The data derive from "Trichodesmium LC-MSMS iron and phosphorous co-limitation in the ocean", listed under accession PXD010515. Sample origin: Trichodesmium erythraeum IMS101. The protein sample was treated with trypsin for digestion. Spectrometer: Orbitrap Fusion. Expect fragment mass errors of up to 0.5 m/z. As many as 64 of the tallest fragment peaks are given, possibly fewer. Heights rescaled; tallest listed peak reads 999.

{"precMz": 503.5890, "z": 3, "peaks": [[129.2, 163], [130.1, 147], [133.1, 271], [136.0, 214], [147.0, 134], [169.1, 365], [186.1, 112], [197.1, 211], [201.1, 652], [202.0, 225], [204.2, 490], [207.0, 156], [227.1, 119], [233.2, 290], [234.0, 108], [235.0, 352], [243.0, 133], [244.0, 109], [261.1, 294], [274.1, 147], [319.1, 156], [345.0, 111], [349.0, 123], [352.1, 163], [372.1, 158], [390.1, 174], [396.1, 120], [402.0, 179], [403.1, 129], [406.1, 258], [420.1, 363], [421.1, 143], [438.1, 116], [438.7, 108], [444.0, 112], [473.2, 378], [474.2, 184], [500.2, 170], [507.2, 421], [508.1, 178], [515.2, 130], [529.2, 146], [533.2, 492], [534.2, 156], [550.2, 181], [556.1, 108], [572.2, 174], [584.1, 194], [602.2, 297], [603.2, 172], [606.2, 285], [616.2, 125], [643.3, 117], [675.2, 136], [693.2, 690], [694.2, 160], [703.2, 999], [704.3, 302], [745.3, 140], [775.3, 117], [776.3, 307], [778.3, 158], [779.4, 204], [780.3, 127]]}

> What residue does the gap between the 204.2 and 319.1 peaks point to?
The residue matching the gap of 114.9 is aspartate (D), residue mass 115.0.

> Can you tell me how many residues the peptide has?
15 residues in total.

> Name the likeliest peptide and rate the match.
HPGGALC[+57.0215]IPVTSDGK
Conf.: 99%

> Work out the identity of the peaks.
703.2 y7, 693.2 b7, 533.2 b6, 204.2 y2, 507.2 y5, 420.1 b5, 235.0 b2, 704.3 y7 isotope, 606.2 y6, 406.1 y4, 508.1 y5 isotope, 352.1 y7^2, 694.2 b7 isotope, 207.0 a2, 534.2 b6 isotope, 319.1 y3, 274.1 b3-H2O, 421.1 b5 isotope, 675.2 b7-H2O, 147.0 y1, 515.2 b6-H2O, 349.0 b4

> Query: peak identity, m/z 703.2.
m/z 703.2 = y7; the last 7 residues (PVTSDGK), charge 1+.

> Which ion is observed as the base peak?
At m/z 703.2 the ion is y7, which denotes the last 7 residues (PVTSDGK), charge 1+.

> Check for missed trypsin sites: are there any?
Zero missed sites.